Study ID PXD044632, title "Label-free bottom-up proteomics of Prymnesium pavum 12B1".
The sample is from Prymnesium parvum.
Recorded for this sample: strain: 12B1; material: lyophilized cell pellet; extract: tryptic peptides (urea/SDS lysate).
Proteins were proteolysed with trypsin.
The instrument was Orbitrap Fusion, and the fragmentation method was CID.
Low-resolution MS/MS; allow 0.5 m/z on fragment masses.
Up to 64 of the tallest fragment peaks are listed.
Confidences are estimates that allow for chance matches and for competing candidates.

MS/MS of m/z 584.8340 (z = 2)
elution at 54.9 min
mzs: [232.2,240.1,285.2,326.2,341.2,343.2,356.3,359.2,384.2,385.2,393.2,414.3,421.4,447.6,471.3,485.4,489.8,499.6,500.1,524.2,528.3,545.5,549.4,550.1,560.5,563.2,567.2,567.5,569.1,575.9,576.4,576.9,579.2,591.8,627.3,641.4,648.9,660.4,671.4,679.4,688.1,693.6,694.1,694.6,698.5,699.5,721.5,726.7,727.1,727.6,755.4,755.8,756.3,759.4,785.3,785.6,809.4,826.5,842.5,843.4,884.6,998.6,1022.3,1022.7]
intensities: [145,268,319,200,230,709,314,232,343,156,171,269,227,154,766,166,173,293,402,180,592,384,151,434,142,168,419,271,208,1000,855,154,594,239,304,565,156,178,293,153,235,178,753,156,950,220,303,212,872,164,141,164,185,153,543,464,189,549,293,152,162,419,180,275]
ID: AVNVSGLGGAPVK
How sure: almost certain
Molecular formula: C51H89N15O16
Share of listed intensity explained: 42%
Bonds covered: 10 of 12
Taxon: Prymnesium parvum
Neutral mass: 1167.653 Da
Peaks accounted for:
- b3, 285.2
- y3-NH3, 326.2
- y3, 343.2
- b4, 384.2
- y4, 414.3
- y5 or b5, 471.3
- y11++, 500.1
- y6, 528.3
- y12++, 549.4
- precursor-H2O++, 575.9
- y7, 641.4
- y8, 698.5
- y8 isotope, 699.5
- b9, 755.4
- y9, 785.3
- b10-NH3, 809.4
- b10, 826.5
- y10, 884.6
- y11, 998.6
- b12, 1022.7